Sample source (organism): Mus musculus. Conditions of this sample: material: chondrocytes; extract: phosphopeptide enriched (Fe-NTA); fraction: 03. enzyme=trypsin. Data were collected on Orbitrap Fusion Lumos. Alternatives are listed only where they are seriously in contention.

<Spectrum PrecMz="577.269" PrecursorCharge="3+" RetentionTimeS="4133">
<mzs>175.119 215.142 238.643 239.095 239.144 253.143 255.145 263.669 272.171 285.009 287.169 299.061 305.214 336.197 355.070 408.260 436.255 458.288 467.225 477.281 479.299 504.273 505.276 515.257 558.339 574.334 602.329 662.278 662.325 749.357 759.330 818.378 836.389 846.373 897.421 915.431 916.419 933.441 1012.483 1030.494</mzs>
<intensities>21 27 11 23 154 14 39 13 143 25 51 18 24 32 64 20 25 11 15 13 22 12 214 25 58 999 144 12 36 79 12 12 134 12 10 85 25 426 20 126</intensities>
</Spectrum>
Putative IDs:
  [+304.2071]-MS[+79.9663]PPPSSFNEPR, 99%
Modifications: a TMTpro tag on the N-terminus and phosphorylation on S2
Formula: C66[13C]7H114N17[15N]2O25PS
Theoretical neutral mass: 1728.7867 Da
Explained intensity: 51%
Cleavages seen: 9 of 11
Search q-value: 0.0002
Observed mass: 1728.785 Da
Residues the ladder does not order: S2-P3, N9-E10
Ion assignments: 175.119 = y(1) | 255.145 = y(2)-NH3 | 272.171 = y(2) | 305.214 = whole tag | 408.260 = a(1) | 436.255 = b(1) | 467.225 = y(8)++ | 505.276 = b(2)-H3PO4 | 515.257 = y(4) | 602.329 = b(3)-H3PO4 | 662.278 = internal PSSFNE | 662.325 = y(5) | 749.357 = y(6) | 818.378 = y(7)-H2O | 836.389 = y(7) | 915.431 = y(8)-H2O | 916.419 = y(8)-NH3 | 933.441 = y(8) | 1012.483 = y(9)-H2O | 1030.494 = y(9)